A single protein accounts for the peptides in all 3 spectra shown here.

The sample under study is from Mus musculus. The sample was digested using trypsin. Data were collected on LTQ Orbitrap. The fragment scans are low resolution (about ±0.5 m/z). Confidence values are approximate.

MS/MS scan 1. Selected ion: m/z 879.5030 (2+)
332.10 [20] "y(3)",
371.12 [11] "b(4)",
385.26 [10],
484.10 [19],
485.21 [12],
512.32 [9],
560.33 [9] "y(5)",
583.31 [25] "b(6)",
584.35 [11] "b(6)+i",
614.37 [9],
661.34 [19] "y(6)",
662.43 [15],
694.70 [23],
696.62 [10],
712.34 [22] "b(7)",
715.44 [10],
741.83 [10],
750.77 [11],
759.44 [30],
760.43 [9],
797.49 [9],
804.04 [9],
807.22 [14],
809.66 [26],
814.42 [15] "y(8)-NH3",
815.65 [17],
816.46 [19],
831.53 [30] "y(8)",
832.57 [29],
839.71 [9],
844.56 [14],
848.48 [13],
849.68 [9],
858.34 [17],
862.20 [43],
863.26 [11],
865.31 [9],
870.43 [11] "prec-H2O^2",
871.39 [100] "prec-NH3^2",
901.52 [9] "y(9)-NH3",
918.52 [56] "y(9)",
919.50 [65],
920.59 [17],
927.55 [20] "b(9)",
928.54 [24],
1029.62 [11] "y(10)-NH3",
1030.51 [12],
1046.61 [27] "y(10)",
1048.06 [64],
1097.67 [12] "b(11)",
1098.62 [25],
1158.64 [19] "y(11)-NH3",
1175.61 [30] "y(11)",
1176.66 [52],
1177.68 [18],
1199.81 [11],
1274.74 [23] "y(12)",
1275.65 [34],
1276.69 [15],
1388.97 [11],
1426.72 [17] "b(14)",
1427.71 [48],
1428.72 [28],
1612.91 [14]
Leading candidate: AAVELVEKSGITLDGKK
Probability: 99%
Other contenders: none

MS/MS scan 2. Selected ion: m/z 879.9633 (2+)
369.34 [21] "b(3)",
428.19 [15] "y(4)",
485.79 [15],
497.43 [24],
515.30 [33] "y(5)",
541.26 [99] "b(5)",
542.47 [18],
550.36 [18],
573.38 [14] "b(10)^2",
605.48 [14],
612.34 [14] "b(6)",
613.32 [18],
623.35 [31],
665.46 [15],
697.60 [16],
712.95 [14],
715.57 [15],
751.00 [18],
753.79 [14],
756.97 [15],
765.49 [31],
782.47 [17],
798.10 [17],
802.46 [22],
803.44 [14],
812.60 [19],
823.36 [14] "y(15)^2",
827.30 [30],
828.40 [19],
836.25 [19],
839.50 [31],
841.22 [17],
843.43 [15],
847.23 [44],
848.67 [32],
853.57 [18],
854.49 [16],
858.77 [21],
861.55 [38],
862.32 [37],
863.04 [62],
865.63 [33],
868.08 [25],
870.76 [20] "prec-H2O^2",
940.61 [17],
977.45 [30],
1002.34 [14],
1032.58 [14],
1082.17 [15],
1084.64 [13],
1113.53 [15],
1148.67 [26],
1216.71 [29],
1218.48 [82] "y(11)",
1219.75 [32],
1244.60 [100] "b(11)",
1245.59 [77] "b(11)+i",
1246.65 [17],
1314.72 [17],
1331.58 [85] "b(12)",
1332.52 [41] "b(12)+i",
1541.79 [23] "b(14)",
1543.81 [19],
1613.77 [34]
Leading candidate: LVRGDAPEC(cam)FVSPLAK
Probability: 99%
Other contenders: none

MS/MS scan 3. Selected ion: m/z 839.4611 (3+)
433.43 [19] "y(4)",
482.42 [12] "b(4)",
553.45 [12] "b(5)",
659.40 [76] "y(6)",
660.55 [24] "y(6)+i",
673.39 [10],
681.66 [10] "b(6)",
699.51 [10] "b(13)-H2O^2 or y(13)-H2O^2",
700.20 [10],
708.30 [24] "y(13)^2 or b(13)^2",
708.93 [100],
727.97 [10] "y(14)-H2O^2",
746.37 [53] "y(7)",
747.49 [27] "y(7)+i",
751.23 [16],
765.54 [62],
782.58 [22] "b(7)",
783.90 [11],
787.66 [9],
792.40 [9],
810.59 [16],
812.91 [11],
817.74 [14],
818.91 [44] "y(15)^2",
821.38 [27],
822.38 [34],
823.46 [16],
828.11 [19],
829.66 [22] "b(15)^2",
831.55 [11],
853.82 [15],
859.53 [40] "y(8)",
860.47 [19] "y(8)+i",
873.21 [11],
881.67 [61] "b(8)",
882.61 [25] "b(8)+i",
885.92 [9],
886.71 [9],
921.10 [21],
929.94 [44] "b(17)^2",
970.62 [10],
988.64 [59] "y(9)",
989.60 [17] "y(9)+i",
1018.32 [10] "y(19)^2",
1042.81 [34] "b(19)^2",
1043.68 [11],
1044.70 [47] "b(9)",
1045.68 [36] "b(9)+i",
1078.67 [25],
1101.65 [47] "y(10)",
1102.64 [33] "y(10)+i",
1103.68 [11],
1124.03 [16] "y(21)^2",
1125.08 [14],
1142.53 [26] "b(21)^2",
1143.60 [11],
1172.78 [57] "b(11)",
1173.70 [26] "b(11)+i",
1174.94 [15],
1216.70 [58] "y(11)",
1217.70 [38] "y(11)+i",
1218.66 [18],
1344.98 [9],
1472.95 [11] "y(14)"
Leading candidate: IRVIAQTVYGAKDIELSPEAQSK
Probability: 99%
Other contenders: none

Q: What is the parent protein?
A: Monofunctional C1-tetrahydrofolate synthase, mitochondrial (Mthfd1l, Q3V3R1).

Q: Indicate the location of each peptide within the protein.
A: LVRGDAPECFVSPLAK (189-204), AAVELVEKSGITLDGKK (205-221), IRVIAQTVYGAKDIELSPEAQSK (868-890).

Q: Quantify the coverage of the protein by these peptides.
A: The sequence coverage is 56 of 977 residues, equal to 6%.